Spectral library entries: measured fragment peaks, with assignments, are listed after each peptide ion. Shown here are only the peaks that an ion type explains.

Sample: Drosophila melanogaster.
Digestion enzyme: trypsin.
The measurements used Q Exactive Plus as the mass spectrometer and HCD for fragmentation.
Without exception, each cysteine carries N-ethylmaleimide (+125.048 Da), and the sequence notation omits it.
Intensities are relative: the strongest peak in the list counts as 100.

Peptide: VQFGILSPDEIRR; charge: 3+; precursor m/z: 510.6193
120.081;18 <immonium F>
175.119;11 <y1>
200.140;5 <a2>
201.124;5 <int LS>
211.108;14 <b2-17>
228.134;29 <b2>
287.177;4 <y4^2>
318.181;5 <int FGI>
393.217;6 <y6^2>
436.733;9 <y7^2>
493.275;20 <y8^2>
549.817;4 <y9^2>
573.346;5 <y4>
578.328;33 <y10^2>
651.862;100 <y11^2>
707.380;11 <y12-17^2>
707.880;13 <y12-17^2 M+1>
715.889;6 <y12^2>
Chance of being right: 0.99

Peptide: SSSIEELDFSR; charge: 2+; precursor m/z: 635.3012
88.040;10 <immonium D>
120.081;21 <immonium F>
147.076;16 <a2>
173.129;31 <int SI-28>
175.072;18 <b2>
175.119;21 <y1>
201.123;22 <int SI>
244.093;46 <b3-18>
262.103;14 <b3>
262.151;10 <y2>
357.177;18 <b4-18>
409.219;27 <y3>
524.248;26 <y4>
637.330;34 <y5>
766.373;56 <y6>
877.402;9 <y7-18>
895.416;100 <y7>
1008.494;21 <y8>
1095.532;19 <y9>
Chance of being right: 0.99

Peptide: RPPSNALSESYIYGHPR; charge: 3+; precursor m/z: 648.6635
136.076;62 <immonium Y>
175.119;15 <y1>
217.082;9 <int SE>
272.172;23 <y2>
312.167;11 <b6^2>
315.161;7 <y5^2>
371.703;9 <y6^2>
409.230;8 <y3>
412.226;11 <b8^2>
466.252;44 <y4>
467.741;11 <b9-18^2>
476.745;8 <b9^2>
511.257;26 <b10-18^2>
520.262;10 <b10^2>
592.790;13 <b11-18^2>
623.327;27 <b6>
629.316;100 <y5>
736.412;28 <b7>
742.400;49 <y6>
823.439;8 <b8>
905.459;19 <y7>
952.485;16 <b9>
992.496;19 <y8>
1021.509;21 <b10-18>
1039.517;23 <b10>
1121.537;9 <y9>
1202.579;33 <b11>
1208.569;19 <y10>
1315.667;9 <b12>
Chance of being right: 0.99

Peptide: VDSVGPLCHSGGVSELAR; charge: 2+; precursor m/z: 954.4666
175.121;23 <y1>
284.127;15 <b3-18>
302.137;12 <b3>
359.242;7 <y3>
383.194;7 <b4-18>
575.317;11 <y5>
674.391;42 <y6>
725.860;55 <y13^2>
754.370;100 <y14^2>
788.428;21 <y8>
803.904;23 <y15^2>
847.421;80 <y16^2>
904.936;20 <y17^2>
945.461;32 <p-18^2>
1012.516;31 <y10>
1033.489;9 <b9>
1240.577;26 <y11>
1333.613;7 <b13>
1450.711;24 <y13>
1507.731;35 <y14>
Chance of being right: 0.99